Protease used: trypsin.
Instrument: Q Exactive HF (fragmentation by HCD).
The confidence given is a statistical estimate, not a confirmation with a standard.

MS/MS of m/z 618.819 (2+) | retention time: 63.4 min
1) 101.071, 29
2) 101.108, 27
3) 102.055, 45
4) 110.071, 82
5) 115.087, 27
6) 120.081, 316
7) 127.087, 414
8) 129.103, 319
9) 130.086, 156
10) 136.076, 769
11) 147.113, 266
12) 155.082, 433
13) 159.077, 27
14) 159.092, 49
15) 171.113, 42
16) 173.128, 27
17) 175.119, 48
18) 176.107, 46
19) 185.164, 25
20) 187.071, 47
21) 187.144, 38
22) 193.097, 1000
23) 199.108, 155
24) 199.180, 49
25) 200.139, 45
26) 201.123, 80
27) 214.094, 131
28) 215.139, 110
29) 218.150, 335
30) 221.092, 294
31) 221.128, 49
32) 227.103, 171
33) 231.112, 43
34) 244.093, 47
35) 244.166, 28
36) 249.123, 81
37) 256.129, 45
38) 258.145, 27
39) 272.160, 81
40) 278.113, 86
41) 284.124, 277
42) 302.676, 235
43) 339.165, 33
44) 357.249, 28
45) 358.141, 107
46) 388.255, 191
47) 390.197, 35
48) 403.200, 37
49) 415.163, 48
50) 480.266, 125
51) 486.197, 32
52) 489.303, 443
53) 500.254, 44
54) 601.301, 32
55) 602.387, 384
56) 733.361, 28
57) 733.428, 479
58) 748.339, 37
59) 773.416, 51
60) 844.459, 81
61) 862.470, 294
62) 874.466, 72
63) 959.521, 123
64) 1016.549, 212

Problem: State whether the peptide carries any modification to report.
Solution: No, none to report.

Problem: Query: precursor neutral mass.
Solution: That works out to 1235.623 Da: (m/z − 1.00728) × 2.

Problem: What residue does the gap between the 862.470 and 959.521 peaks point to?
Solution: The gap comes to 97.051. The residue that fits is proline (P), residue mass 97.053.

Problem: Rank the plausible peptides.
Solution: GYGPEMITGIAK (prob. 0.99)

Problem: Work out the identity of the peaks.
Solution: 147.11: y1, 218.15: y2, 388.26: y4, 489.30: y5, 602.39: y6, 733.43: y7, 862.47: y8, 959.52: y9, 480.27: y9(2+), 1016.55: y10, 221.09: b2, 278.11: b3, 748.34: b7, 129.10: y1-18, 130.09: y1-17, 200.14: y2-18, 201.12: y2-17, 844.46: y8-18, 486.20: b5-18, 193.10: a2, 127.09: internal-GP-28, 155.08: internal-GP, 159.08: internal-TG, 171.11: internal-GI, 187.14: internal-IT-28, 199.11: internal-PE-28, 215.14: internal-IT, 227.10: internal-PE, 272.16: internal-ITG, 284.12: internal-GPE, 358.14: internal-PEM, 403.20: internal-MITG, 415.16: internal-GPEM, 101.11: K immonium, 102.06: E immonium, 136.08: Y immonium

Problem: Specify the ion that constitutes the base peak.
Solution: At m/z 193.097: a2, corresponding to the first 2 residues (GY), charge 1+, minus CO.